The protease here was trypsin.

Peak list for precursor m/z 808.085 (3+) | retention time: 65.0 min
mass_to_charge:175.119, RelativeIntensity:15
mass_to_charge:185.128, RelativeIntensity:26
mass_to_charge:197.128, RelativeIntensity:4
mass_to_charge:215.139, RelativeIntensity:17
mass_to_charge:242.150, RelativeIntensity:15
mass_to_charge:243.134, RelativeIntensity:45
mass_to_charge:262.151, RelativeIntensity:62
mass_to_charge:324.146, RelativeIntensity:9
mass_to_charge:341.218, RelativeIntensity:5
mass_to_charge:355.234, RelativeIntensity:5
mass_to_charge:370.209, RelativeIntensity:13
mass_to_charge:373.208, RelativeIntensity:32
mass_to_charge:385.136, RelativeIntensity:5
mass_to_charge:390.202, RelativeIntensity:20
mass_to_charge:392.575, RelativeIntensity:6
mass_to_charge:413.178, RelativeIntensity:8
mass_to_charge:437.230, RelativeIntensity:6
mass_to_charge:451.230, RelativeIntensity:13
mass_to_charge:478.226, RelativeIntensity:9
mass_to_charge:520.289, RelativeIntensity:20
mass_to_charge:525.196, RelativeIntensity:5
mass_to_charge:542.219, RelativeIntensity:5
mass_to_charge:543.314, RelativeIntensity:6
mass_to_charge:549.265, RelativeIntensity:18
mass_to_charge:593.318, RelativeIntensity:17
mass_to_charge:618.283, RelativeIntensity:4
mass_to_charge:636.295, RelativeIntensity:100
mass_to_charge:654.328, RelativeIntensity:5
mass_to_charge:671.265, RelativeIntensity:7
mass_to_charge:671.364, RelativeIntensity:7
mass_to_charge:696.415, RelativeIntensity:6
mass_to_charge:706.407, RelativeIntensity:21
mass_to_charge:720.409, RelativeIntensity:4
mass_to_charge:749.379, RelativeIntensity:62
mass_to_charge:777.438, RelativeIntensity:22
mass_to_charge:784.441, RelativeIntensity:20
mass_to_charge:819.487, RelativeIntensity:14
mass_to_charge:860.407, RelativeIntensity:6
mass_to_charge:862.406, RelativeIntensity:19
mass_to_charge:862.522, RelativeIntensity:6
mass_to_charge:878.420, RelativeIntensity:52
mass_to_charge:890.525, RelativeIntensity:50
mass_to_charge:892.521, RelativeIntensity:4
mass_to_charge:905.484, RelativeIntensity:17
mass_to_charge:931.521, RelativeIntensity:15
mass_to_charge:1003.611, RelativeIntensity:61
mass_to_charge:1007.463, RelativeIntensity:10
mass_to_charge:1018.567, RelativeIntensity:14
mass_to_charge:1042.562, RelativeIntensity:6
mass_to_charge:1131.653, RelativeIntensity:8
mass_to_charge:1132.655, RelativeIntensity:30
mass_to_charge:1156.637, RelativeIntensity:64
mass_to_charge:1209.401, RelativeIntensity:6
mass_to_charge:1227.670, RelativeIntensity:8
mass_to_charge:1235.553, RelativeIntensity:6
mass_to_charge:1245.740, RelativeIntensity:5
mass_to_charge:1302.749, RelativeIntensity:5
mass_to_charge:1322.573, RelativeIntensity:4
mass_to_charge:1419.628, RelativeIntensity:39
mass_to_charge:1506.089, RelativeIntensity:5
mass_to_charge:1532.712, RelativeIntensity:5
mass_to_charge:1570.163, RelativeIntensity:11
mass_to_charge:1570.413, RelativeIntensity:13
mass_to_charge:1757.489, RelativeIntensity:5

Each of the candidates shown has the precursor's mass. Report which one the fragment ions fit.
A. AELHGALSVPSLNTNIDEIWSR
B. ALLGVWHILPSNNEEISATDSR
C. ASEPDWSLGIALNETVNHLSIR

Answer: B
Tally of matched b and y ions: 4 for A, 18 for B and 2 for C.

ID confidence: 99%
Matched peaks:
175.119 y1
185.128 b2
262.151 y2
324.146 int WH
355.234 b4
413.178 int PSNN
437.230 int WHI
478.226 y4
542.219 int PSNNE
549.265 y5
618.283 y11++
636.295 y6
671.265 int PSNNEE
749.379 y7
777.438 b7
860.407 y8-H2O
878.420 y8
890.525 b8
1003.611 b9
1007.463 y9
1235.553 y11
1322.573 y12
1419.628 y13
1532.712 y14
Probably mixed in: LEFAPQFIQGLPEK (2+, m/z 808.94): b2 243.134, y3 373.208, b3 390.202, y5 543.314, y8 931.521, y10 1156.637, y11 1227.670